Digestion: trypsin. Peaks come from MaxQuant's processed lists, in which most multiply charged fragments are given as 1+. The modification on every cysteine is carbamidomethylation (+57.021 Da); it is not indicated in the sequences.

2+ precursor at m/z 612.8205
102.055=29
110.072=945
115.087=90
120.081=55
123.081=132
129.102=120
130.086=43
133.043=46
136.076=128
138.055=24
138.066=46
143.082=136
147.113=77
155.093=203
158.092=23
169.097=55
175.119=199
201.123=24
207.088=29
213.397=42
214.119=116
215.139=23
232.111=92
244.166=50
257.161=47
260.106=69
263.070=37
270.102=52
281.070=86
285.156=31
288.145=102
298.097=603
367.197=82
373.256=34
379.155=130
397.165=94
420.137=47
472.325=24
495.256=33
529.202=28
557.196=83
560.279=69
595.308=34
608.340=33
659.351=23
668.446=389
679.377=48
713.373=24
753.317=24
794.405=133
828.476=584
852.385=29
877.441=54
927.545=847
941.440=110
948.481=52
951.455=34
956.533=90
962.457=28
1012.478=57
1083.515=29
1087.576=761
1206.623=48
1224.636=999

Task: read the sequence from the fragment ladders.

The precursor has m/z 612.8205 and charge 2+, which gives a neutral mass of 1223.626 Da.

The y-ion series, read from the C-terminus, with a start of 19.018 (water plus a proton):
y1 175.119: +156.101 = R
y3 373.256: +198.137 = a mass that would fit V + V
y4 472.325: +99.069 = V
y6 668.446: +196.121 = a gap (could be P + V, in either order)
y7 828.476: +160.030 = C(+57.02)
y8 927.545: +99.069 = V
y9 1087.576: +160.031 = C(+57.02)
The whole peptide (MH+) lies 137.06 above the last y ion, matching H

The b series is read from the N-terminus and starts from a proton (1.007):
b2 298.097: +297.090 = a gap (could be C(+57.02) + H, in either order)
b3 397.165: +99.068 = V
b4 557.196: +160.031 = C(+57.02)
b6 753.317: +196.121 = a gap (could be P + V, in either order)
b7 852.385: +99.068 = V
b8 951.455: +99.070 = V
Gap from the last b ion to MH+ - H2O: 255.17 = a gap (could be R + V, in either order)

Across the two ladders, b 951.455 to the complement of y 175.119: 99.07 = V

From these steps alone: HCVC[196.121 Da]VVVR.

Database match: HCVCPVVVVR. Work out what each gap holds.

196.121 = PV (calculated 196.121)
Whole peptide: calculated 1223.627 Da, measured 1223.626.

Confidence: very high, 99%
Peak identities: y1 (175.119) | y3 (373.256) | y4 (472.325) | y6 (668.446) | y7 (828.476) | y8 (927.545) | y9 (1087.576) | b2 (298.097) | b3 (397.165) | b4 (557.196) | b6 (753.317) | b7 (852.385) | b8 (951.455) | y1-NH3 (158.092) | y2-NH3 (257.161) | b3-H2O (379.155) | a2 (270.102) | a4 (529.202) | parent (1224.636) | internal-CV-CO (232.111) | internal-CV (260.106) | internal-CVC (420.137) | imm. H (110.072) | imm. C(cam) (133.043)